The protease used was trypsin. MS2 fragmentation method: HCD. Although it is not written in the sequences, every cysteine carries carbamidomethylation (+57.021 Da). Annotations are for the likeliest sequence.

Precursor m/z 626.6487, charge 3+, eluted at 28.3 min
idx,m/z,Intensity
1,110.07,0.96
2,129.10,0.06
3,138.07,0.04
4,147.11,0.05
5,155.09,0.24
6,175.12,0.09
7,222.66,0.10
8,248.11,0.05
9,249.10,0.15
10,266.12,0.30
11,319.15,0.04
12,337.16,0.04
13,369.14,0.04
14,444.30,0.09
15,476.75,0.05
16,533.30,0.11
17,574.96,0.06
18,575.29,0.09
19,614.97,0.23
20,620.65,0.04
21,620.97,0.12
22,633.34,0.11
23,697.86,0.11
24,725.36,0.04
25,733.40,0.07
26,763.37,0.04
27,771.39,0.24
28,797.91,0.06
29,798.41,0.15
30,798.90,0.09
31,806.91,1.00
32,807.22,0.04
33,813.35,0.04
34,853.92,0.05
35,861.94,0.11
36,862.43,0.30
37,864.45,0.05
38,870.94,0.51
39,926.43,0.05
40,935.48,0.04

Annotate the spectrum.
175.12: y1 +R
444.30: y3 +RI
222.66: y3^2
476.75: y8^2
533.30: y9^2 +L
633.34: y11^2 +AE
697.86: y12^2 +E
771.39: y13^2 +F
806.91: y14^2 +A
870.94: y15^2 +Q
266.12: b2 +HQ
337.16: b3 +A
813.35: b7
926.43: b8 +L
935.48: y8-NH3
797.91: y14-H2O^2
861.94: y15-H2O^2
862.43: y15-NH3^2
248.11: b2-H2O
249.10: b2-NH3
319.15: b3-H2O
620.65: p-H2O^3
620.97: p-NH3^3
110.07: imm. H

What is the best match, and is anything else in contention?
1. HQAFEAELHANADRIR (99%)

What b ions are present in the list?
b2, b3, b7 and b8.

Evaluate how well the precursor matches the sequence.
Calculated m/z: 626.6504; error: -2.6 ppm.